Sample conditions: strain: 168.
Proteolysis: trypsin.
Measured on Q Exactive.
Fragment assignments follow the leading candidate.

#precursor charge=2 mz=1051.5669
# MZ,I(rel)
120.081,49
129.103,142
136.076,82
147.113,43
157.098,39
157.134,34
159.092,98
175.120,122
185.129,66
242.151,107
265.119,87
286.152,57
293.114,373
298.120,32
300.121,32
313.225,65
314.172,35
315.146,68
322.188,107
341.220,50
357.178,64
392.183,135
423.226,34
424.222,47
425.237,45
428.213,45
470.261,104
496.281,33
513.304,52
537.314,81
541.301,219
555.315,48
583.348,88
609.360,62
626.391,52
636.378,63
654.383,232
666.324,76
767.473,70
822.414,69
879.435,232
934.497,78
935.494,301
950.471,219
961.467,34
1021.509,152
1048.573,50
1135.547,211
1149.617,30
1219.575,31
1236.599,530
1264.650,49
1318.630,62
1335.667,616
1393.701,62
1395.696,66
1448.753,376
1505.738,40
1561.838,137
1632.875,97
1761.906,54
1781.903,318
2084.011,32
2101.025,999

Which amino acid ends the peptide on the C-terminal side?
It is arginine (R).

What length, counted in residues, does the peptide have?
Length: 21 residues.

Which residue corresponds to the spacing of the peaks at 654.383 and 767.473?
The gap equals 113.090 and corresponds to leucine or isoleucine (L/I), which has a residue mass of 113.084.

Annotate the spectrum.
[(175.120, "y1 +R"), (322.188, "y2 +F"), (666.324, "y5 +NTE"), (822.414, "y7 +GV"), (879.435, "y8 +G"), (950.471, "y9 +A"), (1021.509, "y10 +A"), (1135.547, "y11 +N"), (1236.599, "y12 +T"), (1335.667, "y13 +V"), (1448.753, "y14 +I"), (1561.838, "y15 +L"), (1632.875, "y16 +A"), (1761.906, "y17 +E"), (185.129, "b2 +AL"), (242.151, "b3 +G"), (341.220, "b4 +V"), (470.261, "b5 +E"), (541.301, "b6 +A"), (654.383, "b7 +L"), (767.473, "b8 +I"), (1219.575, "y12-NH3"), (636.378, "b7-H2O"), (157.134, "a2"), (313.225, "a4"), (513.304, "a6"), (626.391, "a7"), (129.103, "internal-GV-CO"), (157.098, "internal-GV"), (314.172, "internal-EAL"), (357.178, "internal-GVEA"), (120.081, "immonium F")]

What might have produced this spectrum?
ALGVEALIVTNAAGGVNTEFR
Conf.: 99%

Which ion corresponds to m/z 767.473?
The peak at m/z 767.473 is assigned to b8, which represents the first 8 residues (ALGVEALI), charge 1+.

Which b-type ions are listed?
b2, b3, b4, b5, b6, b7 and b8.

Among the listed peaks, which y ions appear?
y1, y2, y5, y7, y8, y9, y10, y11, y12, y13, y14, y15, y16 and y17.

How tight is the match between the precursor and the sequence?
The error is +1.2 ppm, given a calculated m/z of 1051.5657.